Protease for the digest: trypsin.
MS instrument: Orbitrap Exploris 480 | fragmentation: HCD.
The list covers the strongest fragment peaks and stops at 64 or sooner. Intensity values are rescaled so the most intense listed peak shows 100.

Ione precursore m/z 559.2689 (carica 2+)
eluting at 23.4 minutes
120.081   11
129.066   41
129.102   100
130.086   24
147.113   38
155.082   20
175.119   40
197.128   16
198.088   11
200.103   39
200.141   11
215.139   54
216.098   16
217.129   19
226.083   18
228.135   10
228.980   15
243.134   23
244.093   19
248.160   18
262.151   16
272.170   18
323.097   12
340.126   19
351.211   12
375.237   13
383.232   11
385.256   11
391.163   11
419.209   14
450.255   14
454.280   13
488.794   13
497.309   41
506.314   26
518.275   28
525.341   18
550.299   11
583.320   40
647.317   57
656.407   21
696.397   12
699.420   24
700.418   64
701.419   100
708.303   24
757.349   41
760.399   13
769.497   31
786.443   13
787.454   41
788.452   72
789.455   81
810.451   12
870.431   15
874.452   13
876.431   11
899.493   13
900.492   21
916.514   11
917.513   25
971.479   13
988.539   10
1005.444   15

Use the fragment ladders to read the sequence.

The precursor has m/z 559.2689 and charge 2+, which gives a neutral mass of 1116.523 Da.

y series read C-terminus first; origin at water plus a proton (19.018):
y1 175.119: +156.101 = R
y2 272.170: +97.051 = P
y3 419.209: +147.039 = M(+15.99)
y4 518.275: +99.066 = V
y5 647.317: +129.042 = E
y6 760.399: +113.082 = L/I
y7 874.452: +114.053 = N
From the last y ion to the whole peptide (MH+): 243.08 = possibly D + Q, or E + N

Sequence with mass gaps: {243.08}NLEVM[Oxidation]PR. Each L may be isoleucine.

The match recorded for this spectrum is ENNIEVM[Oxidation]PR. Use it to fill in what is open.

243.08 = EN (calculated 243.086)
The whole peptide comes to 1116.523 Da, against 1116.523 measured.

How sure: high, 99%
Labelled peaks:
| m/z | ion |
|---|---|
| 175.119 | y(1) |
| 272.170 | y(2) |
| 419.209 | y(3) |
| 518.275 | y(4) |
| 647.317 | y(5) |
| 760.399 | y(6) |
| 874.452 | y(7) |
| 244.093 | b(2) |
| 454.280 | y(4)-CH4SO |
| 583.320 | y(5)-CH4SO |
| 810.451 | y(7)-CH4SO |
| 226.083 | b(2)-H2O |
| 340.126 | b(3)-H2O |
| 216.098 | a(2) |